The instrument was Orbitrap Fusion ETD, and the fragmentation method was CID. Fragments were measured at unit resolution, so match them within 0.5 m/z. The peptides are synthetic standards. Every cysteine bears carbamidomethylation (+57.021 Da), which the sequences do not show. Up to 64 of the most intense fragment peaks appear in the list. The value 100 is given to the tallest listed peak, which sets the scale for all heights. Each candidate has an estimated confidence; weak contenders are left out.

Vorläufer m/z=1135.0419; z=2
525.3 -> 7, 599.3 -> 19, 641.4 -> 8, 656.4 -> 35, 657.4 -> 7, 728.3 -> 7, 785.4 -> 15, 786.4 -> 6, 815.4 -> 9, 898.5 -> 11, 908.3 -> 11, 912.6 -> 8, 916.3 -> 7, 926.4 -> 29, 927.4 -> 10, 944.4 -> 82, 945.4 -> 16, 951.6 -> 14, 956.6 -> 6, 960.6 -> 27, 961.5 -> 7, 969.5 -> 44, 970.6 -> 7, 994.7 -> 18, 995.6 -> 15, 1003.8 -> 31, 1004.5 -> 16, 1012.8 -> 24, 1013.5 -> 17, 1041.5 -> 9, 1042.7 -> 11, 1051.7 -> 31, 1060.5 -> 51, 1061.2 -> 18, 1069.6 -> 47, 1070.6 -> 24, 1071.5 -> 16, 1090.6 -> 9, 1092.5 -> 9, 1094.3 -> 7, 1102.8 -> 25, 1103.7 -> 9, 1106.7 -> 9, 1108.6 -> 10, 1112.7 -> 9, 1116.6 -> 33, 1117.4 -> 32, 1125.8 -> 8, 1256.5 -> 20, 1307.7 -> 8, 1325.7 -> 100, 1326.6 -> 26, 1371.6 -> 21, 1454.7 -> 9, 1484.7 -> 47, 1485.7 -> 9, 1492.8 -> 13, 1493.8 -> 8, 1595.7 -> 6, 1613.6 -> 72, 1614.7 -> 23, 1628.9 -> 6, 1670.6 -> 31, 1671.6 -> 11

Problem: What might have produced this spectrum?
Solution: GHMDLSSSEPSQDIEGPGLSIL, 99%

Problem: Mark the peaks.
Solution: 599.3 y(6), 656.4 y(7), 657.4 y(7) isotope, 728.3 b(7), 785.4 y(8), 786.4 y(8) isotope, 815.4 b(8), 898.5 y(9), 916.3 a(9), 926.4 b(9)-H2O, 927.4 b(9)-H2O isotope, 944.4 b(9), 945.4 b(9) isotope, 969.5 b(19)^2, 1013.5 y(10) or a(10), 1041.5 b(10), 1069.6 b(21)^2, 1106.7 y(21)^2, 1125.8 prec-H2O^2, 1256.5 b(12), 1307.7 y(13)-H2O, 1325.7 y(13), 1326.6 y(13) isotope, 1371.6 b(13), 1454.7 y(14), 1484.7 b(14), 1485.7 b(14) isotope, 1595.7 b(15)-H2O, 1613.6 b(15), 1614.7 b(15) isotope, 1628.9 y(16), 1670.6 b(16), 1671.6 b(16) isotope

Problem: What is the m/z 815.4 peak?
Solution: m/z 815.4 = b(8); the first 8 residues (GHMDLSSS), charge 1+.

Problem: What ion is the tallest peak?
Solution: You are looking at y(13) at m/z 1325.7, which corresponds to the last 13 residues (PSQDIEGPGLSIL), charge 1+.

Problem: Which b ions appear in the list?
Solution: b7, b8, b9, b10, b12, b13, b14, b15, b16, b19 and b21.